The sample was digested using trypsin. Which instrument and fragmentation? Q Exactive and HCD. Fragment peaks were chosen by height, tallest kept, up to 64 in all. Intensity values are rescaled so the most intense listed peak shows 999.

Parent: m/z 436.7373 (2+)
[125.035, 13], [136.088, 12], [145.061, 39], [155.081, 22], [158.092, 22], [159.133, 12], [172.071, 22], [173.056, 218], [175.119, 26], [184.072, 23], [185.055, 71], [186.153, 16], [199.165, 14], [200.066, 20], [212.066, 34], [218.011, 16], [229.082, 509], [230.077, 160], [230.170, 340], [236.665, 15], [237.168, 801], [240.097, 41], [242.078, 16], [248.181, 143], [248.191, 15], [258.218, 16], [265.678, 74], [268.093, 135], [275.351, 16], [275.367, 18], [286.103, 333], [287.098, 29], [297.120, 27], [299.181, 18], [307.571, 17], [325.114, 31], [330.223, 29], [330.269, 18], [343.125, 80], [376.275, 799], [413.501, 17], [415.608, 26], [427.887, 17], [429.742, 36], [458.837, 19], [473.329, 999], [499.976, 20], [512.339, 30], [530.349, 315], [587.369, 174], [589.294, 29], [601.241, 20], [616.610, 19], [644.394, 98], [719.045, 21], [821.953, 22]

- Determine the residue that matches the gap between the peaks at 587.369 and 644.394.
  Subtraction gives 57.025, which matches the residue mass of glycine (G) (57.021).

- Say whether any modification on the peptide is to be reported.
  Yes, the peptide has acetylation on the N-terminus and a TMT 6/10/11-plex tag on K7.

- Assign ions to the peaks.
  376.28 → y1 +K[TMT6plex]
473.33 → y2 +P
530.35 → y3 +G
587.37 → y4 +G
644.39 → y5 +G
229.08 → b2 +[Acetyl]-AD
286.10 → b3 +G
343.13 → b4 +G
512.34 → y3-H2O
268.09 → b3-H2O
325.11 → b4-H2O
145.06 → DG-CO internal
155.08 → GP internal
172.07 → GGG internal
173.06 → DG internal
230.08 → DGG internal
287.10 → DGGG internal
230.17 → cleaved tag

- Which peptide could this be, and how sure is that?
    [Acetyl]-ADGGGPK[TMT6plex]	99%

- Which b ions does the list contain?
  b2, b3 and b4.